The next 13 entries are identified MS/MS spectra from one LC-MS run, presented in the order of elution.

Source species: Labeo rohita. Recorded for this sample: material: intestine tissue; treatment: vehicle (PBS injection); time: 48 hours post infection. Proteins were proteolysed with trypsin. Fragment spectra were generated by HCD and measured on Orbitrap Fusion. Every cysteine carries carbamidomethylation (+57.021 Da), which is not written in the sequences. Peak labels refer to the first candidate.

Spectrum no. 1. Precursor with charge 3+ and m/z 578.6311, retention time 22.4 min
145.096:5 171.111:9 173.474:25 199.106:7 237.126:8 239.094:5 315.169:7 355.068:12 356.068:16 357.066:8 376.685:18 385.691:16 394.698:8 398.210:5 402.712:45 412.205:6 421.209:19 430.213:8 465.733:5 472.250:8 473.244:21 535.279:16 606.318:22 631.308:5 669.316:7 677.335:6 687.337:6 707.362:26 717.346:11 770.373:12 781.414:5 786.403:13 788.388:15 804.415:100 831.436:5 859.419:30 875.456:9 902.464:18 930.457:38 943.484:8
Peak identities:
535.279 → y5
606.318 → y6
707.362 → y7
804.415 → y8
402.712 → y8(2+)
875.456 → y9
687.337 → b7
788.388 → b8
394.698 → b8(2+)
859.419 → b9
430.213 → b9(2+)
930.457 → b10
465.733 → b10(2+)
786.403 → y8-H2O
770.373 → b8-H2O
385.691 → b8-H2O(2+)
421.209 → b9-H2O(2+)
902.464 → a10
171.111 → int PT-CO
199.106 → int PT
Best candidate: ASRPSSTTAAPTASATTR
Conf.: probable
Modifications: none
Bonds covered: 7 of 17

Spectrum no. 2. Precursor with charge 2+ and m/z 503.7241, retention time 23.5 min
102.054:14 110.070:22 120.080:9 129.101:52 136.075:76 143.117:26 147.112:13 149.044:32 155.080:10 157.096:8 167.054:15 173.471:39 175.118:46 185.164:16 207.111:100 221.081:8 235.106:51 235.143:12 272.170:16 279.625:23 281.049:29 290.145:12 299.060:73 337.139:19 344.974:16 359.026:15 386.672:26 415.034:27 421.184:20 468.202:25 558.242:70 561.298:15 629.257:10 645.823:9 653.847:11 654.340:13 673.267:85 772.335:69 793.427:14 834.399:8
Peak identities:
175.118 → y1
290.145 → y2
421.184 → y3
558.242 → y4
279.625 → y4(2+)
673.267 → y5
337.139 → y5(2+)
772.335 → y6
386.672 → y6(2+)
468.202 → y7(2+)
235.106 → b2
207.111 → a2
110.070 → imm. H
136.075 → imm. Y
Best candidate: AYVDHMDR
Conf.: secure
Modifications: none
Bonds covered: 7 of 7
Taxon: Labeo rohita

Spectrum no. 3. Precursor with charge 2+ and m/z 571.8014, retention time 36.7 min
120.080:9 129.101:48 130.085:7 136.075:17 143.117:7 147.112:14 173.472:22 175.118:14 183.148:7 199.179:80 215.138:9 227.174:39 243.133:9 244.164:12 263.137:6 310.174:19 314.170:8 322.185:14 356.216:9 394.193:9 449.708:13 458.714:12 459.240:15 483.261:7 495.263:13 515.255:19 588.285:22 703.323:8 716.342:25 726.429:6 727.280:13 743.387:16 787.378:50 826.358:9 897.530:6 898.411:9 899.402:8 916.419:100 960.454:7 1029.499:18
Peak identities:
175.118 → y1
322.185 → y2
459.240 → y3
588.285 → y4
716.342 → y5
787.378 → y6
394.193 → y6(2+)
916.419 → y7
458.714 → y7(2+)
1029.499 → y8
515.255 → y8(2+)
227.174 → b2
356.216 → b3
898.411 → y7-H2O
449.708 → y7-H2O(2+)
199.179 → a2
215.138 → int LE-CO
243.133 → int LE
314.170 → int LEA
120.080 → imm. F
Best candidate: LLEAQEHFR
Conf.: secure
Modifications: none
Bonds covered: 8 of 8

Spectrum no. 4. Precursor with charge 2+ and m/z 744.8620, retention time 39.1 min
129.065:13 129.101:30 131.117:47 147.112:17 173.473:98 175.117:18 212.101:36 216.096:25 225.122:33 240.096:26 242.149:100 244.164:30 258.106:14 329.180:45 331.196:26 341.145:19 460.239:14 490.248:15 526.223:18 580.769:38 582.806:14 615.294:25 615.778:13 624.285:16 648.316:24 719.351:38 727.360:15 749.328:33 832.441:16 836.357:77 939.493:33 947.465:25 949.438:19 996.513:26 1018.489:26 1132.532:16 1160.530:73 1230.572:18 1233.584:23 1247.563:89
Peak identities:
147.112 → y1
244.164 → y2
331.196 → y3
460.239 → y4
749.328 → y7
836.357 → y8
949.438 → y9
1160.530 → y11
580.769 → y11(2+)
1247.563 → y12
624.285 → y12(2+)
242.149 → b2
329.180 → b3
129.101 → y1-H2O
615.778 → y12-NH3(2+)
225.122 → b2-NH3
212.101 → int PN
216.096 → int QS
Best candidate: LQSPNLSSSDESPK
Conf.: secure
Modifications: none
Bonds covered: 9 of 13
Apparently also in the isolation window: EQTNADLASADVEK [z=2] - b2 258.106, y4 490.248, y6 648.316, y7 719.351, y8 832.441, y9 947.465, y11 1132.532, y12 1233.584

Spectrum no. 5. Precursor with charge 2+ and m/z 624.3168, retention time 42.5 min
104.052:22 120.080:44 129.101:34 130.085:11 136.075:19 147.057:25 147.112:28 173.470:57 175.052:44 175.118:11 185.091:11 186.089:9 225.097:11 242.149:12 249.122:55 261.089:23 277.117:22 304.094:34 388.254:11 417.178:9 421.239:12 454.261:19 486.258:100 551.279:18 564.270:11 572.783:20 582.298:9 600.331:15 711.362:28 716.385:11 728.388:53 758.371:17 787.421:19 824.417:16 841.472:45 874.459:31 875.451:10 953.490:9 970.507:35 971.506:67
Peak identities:
147.112 → y1
716.385 → y6
787.421 → y7
874.459 → y8
971.506 → y9
486.258 → y9(2+)
277.117 → b2
129.101 → y1-H2O
130.085 → y1-NH3
953.490 → y9-H2O
249.122 → a2
120.080 → imm. F
Best candidate: FEPSAQQLAEK
Conf.: secure
Modifications: none
Bonds covered: 5 of 10
Taxon: Labeo rohita

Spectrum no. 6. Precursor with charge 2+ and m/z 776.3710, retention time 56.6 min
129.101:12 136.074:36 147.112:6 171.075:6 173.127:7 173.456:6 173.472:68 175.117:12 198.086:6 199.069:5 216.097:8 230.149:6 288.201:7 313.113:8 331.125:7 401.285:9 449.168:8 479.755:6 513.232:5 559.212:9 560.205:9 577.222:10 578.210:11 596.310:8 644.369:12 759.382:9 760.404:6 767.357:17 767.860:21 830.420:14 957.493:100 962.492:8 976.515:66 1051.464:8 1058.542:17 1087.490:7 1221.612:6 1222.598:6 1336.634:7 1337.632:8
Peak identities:
175.117 → y1
288.201 → y2
401.285 → y3
644.369 → y5
957.493 → y8
1058.542 → y9
1221.612 → y10
1336.634 → y11
216.097 → b2
331.125 → b3
198.086 → b2-H2O
199.069 → b2-NH3
313.113 → b3-H2O
577.222 → b5-H2O
578.210 → b5-NH3
767.357 → p-H2O(2+)
136.074 → imm. Y
767.860 → p-H2O(2+) 13C
1337.632 → y11 13C
Best candidate: QSDYTPTDQDLLR
Conf.: secure
Modifications: none
Bonds covered: 8 of 12

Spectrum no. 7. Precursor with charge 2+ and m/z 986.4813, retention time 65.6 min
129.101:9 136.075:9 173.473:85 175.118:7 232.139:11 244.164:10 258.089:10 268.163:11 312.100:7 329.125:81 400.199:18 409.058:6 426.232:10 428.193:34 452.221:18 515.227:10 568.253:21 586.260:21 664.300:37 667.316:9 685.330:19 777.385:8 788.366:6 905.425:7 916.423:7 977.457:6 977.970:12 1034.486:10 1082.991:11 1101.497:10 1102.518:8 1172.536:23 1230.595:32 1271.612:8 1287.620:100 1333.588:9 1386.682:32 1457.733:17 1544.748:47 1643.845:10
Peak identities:
175.118 → y1
452.221 → y3
664.300 → y5
777.385 → y6
905.425 → y7
1034.486 → y8
1230.595 → y10
1287.620 → y11
1386.682 → y12
1457.733 → y13
1544.748 → y14
1643.845 → y15
258.089 → b2
329.125 → b3
428.193 → b4
515.227 → b5
586.260 → b6
685.330 → b7
568.253 → b6-H2O
667.316 → b7-H2O
400.199 → a4
977.457 → p-H2O(2+)
977.970 → p-NH3(2+)
268.163 → int PAV
426.232 → int PAVSA
136.075 → imm. Y
Best candidate: CPAVSAVGPVEQLPDYNR
Conf.: secure
Modifications: only the fixed ones
Bonds covered: 13 of 17
Taxon: Labeo rohita

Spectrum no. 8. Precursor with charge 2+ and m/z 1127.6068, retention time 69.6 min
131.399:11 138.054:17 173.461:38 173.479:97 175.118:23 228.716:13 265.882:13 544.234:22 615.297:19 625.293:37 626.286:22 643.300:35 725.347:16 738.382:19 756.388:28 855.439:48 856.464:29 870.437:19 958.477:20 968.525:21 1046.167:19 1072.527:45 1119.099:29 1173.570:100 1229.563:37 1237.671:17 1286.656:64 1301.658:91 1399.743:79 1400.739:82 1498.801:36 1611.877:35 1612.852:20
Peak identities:
175.118 → y1
958.477 → y8
1072.527 → y10
1173.570 → y11
1286.656 → y12
1399.743 → y13
1498.801 → y14
1611.877 → y15
544.234 → b5
643.300 → b6
756.388 → b7
855.439 → b8
968.525 → b9
625.293 → b6-H2O
626.286 → b6-NH3
738.382 → b7-H2O
1119.099 → p-NH3(2+)
1400.739 → y13 13C
Best candidate: EGTQQVLVLITGGPSQDEVKR
Conf.: probable
Modifications: none
Bonds covered: 9 of 20
Taxon: Labeo rohita

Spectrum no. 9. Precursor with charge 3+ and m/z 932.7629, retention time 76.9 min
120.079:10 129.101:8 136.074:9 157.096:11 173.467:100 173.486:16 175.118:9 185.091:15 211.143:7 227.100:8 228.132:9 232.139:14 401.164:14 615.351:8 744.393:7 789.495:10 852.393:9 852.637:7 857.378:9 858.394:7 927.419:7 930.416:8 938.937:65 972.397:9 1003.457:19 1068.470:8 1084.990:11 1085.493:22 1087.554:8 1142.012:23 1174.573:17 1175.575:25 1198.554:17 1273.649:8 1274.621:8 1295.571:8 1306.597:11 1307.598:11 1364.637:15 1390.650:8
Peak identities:
175.118 → y1
232.139 → y2
857.378 → y7
972.397 → y8
938.937 → y16(2+)
1003.457 → y17(2+)
1084.990 → y18(2+)
1142.012 → y19(2+)
1198.554 → y20(2+)
1306.597 → y22(2+)
185.091 → b2
401.164 → b4
1295.571 → b12-NH3
157.096 → a2
211.143 → int PL
227.100 → int EP
228.132 → int LN
120.079 → imm. F
136.074 → imm. Y
1085.493 → y18(2+) 13C
Best candidate: SPSELNYEPPTPLRQDDFFSEDGR
Conf.: probable
Modifications: none
Bonds covered: 10 of 23
Taxon: Labeo rohita

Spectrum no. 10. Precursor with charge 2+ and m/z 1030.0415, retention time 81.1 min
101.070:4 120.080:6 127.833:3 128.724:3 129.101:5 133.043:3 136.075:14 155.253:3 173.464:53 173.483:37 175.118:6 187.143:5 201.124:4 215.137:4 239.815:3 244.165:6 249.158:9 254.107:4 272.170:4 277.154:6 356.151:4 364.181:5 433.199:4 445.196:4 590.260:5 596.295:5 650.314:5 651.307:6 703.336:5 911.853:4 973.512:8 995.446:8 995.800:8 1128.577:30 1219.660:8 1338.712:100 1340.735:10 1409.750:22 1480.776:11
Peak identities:
175.118 → y1
1128.577 → y10
1338.712 → y12
1409.750 → y13
1480.776 → y14
277.154 → b2
364.181 → b3
650.314 → b6
433.199 → b4-H2O
703.336 → b7-H2O
249.158 → a2
187.143 → int LT-CO
201.124 → int LS
215.137 → int LT
101.070 → imm. Q
136.075 → imm. Y
Best candidate: YLSSQAAPLPLTAAEEELR
Conf.: probable
Modifications: none
Bonds covered: 7 of 18

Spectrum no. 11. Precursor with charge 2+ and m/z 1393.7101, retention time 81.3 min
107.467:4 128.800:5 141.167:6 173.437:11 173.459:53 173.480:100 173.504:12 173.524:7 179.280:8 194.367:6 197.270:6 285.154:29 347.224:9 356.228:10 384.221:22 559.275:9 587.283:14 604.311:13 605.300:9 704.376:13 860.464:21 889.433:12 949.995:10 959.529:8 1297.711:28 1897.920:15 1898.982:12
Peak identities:
347.224 → y3
704.376 → y6
860.464 → y8
959.529 → y9
1297.711 → y12
285.154 → b3
384.221 → b4
604.311 → b6
889.433 → b9
587.283 → b6-NH3
356.228 → a4
Best candidate: AVNVYGVGEPSAESEPIQVGVEEVTVK
Conf.: probable
Modifications: none
Bonds covered: 9 of 26
Taxon: Labeo rohita

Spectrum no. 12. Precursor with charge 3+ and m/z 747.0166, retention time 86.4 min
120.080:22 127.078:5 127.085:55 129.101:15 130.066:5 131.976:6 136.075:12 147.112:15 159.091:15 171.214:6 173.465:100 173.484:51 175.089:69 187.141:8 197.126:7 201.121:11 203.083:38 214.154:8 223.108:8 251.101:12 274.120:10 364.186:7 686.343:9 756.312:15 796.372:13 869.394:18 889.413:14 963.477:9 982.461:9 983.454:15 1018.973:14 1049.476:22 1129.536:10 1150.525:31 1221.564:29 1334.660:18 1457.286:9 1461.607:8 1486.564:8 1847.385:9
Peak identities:
147.112 → y1
686.343 → y6
1049.476 → y9
1150.525 → y10
1221.564 → y11
796.372 → y14(2+)
889.413 → y15(2+)
983.454 → y17(2+)
1018.973 → y18(2+)
203.083 → b2
274.120 → b3
129.101 → y1-H2O
175.089 → a2
201.121 → int SI
120.080 → imm. F
159.091 → imm. W
Best candidate: AMASTWEQLATSFEHSDSIK
Conf.: secure
Modifications: none
Bonds covered: 9 of 19

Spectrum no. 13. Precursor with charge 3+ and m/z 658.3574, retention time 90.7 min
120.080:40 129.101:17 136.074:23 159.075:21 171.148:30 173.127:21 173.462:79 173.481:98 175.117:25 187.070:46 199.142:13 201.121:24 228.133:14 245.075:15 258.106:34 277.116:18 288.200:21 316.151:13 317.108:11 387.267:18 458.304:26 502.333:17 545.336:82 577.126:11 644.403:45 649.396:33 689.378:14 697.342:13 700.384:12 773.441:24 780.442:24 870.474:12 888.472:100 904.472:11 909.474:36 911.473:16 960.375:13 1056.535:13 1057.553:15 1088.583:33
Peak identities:
175.117 → y1
288.200 → y2
387.267 → y3
458.304 → y4
545.336 → y5
644.403 → y6
773.441 → y7
888.472 → y8
1088.583 → y10
199.142 → b2
697.342 → b7-H2O
171.148 → a2
317.108 → int SND
Best candidate: VVSNDISVASIDEVSAVLR
Conf.: secure
Modifications: none
Bonds covered: 10 of 18
Apparently also in the isolation window: GEAFEMFTLIR [z=2] - b2 187.070, b3 258.106, y4 502.333, y5 649.396, y6 780.442, y7 909.474